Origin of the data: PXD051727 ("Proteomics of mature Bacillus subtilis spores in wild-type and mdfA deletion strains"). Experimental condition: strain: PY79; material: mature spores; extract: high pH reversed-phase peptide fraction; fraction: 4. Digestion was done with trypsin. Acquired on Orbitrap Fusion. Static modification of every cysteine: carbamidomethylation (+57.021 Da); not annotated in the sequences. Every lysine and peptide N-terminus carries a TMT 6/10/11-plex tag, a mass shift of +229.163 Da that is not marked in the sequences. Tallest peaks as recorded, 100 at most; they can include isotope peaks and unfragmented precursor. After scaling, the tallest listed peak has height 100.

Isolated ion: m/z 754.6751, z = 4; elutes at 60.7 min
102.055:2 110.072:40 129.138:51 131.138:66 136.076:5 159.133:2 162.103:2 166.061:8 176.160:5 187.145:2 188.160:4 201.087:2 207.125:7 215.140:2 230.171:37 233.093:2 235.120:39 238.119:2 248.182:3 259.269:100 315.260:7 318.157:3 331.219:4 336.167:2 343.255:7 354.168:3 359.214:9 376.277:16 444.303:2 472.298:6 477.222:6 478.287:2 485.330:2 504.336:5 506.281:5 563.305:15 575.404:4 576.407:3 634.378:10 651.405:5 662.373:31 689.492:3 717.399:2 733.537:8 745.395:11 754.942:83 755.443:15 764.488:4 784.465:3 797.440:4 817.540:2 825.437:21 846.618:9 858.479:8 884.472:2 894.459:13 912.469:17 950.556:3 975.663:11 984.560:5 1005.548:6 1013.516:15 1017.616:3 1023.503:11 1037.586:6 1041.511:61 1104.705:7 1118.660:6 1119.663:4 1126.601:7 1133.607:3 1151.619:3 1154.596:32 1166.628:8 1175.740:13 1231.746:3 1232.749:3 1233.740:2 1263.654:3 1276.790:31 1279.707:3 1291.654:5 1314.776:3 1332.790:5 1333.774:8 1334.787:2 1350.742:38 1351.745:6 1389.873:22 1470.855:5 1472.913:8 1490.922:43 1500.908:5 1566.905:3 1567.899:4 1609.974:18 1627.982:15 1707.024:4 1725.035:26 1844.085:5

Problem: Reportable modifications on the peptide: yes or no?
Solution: Nope.

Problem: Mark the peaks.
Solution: 376.277 = y1, 733.537 = y2, 846.618 = y3, 975.663 = y4, 1104.705 = y5, 1175.740 = y6, 1276.790 = y7, 1389.873 = y8, 1490.922 = y9, 1627.982 = y10, 1725.035 = y11, 359.214 = b1, 506.281 = b2, 563.305 = b3, 662.373 = b4, 825.437 = b5, 912.469 = b6, 1041.511 = b7, 1154.596 = b8, 1291.654 = b9, 1472.913 = y9-H2O, 1609.974 = y10-H2O, 1707.024 = y11-H2O, 1844.085 = y12-H2O, 894.459 = b6-H2O, 1023.503 = b7-H2O, 331.219 = a1, 478.287 = a2, 634.378 = a4, 797.440 = a5, 884.472 = a6, 1013.516 = a7, 1126.601 = a8, 1263.654 = a9, 187.145 = internal TL-CO, 201.087 = internal AE, 207.125 = internal HP-CO, 215.140 = internal TL, 235.120 = internal HP, 318.157 = internal PHT-H2O, 336.167 = internal PHT, 102.055 = Imm-E, 110.072 = Imm-H, 136.076 = Imm-Y, 230.171 = intact tag, 129.138 = reporter, 131.138 = reporter

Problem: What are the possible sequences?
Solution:
1. EFGVYSELHPHTLTAEEIKK (prob. 99%)